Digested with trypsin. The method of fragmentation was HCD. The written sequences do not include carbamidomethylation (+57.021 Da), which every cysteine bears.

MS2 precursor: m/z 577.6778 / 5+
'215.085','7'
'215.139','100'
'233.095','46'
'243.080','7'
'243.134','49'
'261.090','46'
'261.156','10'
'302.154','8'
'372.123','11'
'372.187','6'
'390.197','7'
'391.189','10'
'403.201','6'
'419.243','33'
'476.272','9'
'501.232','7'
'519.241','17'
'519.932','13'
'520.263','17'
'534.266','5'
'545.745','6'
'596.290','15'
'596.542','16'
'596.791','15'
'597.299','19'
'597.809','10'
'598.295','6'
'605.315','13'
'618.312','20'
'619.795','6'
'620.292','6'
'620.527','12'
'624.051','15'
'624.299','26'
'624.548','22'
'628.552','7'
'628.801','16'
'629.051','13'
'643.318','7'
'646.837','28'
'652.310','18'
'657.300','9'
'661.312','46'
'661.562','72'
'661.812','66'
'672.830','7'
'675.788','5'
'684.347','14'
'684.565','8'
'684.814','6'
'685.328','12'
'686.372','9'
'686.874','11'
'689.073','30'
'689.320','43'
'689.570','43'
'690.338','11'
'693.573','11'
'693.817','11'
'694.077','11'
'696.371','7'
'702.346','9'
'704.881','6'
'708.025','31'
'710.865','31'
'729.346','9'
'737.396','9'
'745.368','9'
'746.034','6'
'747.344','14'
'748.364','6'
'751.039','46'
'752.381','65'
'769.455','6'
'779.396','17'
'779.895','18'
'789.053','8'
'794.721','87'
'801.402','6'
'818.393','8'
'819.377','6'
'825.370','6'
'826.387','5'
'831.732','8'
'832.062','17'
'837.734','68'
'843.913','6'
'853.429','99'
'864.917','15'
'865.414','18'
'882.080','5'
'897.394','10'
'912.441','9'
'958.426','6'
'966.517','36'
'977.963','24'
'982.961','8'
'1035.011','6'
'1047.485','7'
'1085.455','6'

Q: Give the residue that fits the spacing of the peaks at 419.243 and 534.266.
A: The gap comes to 115.023. The residue that fits is aspartate (D), residue mass 115.027.

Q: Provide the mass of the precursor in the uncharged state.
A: Neutral mass = 5 × (m/z − 1.00728) = 2883.353 Da.

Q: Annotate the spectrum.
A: y3+ at 419.243, y4+ at 534.266, y9++ at 597.299, y10++ at 646.837, y11++ at 710.865, y12++ at 779.396, y12+++ at 519.932, y13++ at 843.913, y14++ at 912.441, y16+++ at 684.347, y17+++ at 708.025, y18+++ at 751.039, y19+++ at 794.721, y20+++ at 837.734, b2+ at 243.134, y6-NH3+ at 801.402, y11-NH3++ at 702.346, a2+ at 215.139, y12+++ isotope at 520.263, y12++ isotope at 779.895

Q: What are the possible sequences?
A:
* LEMEMEAARHEHQVMLMRQDLMR 0.99

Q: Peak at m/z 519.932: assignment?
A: Identity of m/z 519.932: y12+++ - the last 12 residues (HQVMLMRQDLMR), charge 3+.

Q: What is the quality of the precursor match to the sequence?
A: The calculated m/z equals 577.6760; accordingly, the error equals +3.2 ppm.

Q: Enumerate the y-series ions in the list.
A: y3, y4, y9, y10, y11, y12, y13, y14, y16, y17, y18, y19 and y20.

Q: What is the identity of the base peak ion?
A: The peak at m/z 215.139 is assigned to a2+, which represents the first 2 residues (LE), charge 1+, minus CO.